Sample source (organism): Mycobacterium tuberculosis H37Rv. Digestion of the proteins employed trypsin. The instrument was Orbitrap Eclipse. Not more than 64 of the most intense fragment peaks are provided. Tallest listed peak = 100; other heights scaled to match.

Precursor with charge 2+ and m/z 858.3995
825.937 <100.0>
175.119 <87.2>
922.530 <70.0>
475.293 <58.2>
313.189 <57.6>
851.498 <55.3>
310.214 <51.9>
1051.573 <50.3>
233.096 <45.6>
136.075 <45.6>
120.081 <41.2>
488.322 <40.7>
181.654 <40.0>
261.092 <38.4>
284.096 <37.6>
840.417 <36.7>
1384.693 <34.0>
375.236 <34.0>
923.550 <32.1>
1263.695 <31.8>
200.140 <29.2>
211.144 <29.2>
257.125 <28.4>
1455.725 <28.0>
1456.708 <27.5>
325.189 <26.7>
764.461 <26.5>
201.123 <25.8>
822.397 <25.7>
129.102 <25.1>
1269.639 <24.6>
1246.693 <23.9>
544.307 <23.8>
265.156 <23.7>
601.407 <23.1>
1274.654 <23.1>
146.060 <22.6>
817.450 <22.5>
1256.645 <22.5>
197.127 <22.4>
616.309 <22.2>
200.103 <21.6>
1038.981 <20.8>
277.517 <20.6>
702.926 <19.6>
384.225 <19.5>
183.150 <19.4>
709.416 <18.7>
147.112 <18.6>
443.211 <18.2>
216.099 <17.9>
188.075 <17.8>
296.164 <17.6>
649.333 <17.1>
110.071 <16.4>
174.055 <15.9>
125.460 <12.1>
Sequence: MEADW[Dioxidation]EASYLLSLR [90%]
Chemical formula: C75H114N18O26S
Error: -1.6 ppm
Protein: Probable acyl-CoA dehydrogenase FadE23 (fadE23, P95186)
Residues: 303-316
Residues whose order the peaks leave open: M1-E2, S12-L13
Ion assignments:
Imm-Y: 136.075
y1: 175.119
a2: 233.096
b2: 261.092
y3: 375.236
y4: 488.322
y5: 601.407
y6: 764.461
y7: 851.498
y8: 922.530
y9: 1051.573
y10: 1269.639
y11: 1384.693
y12: 1455.725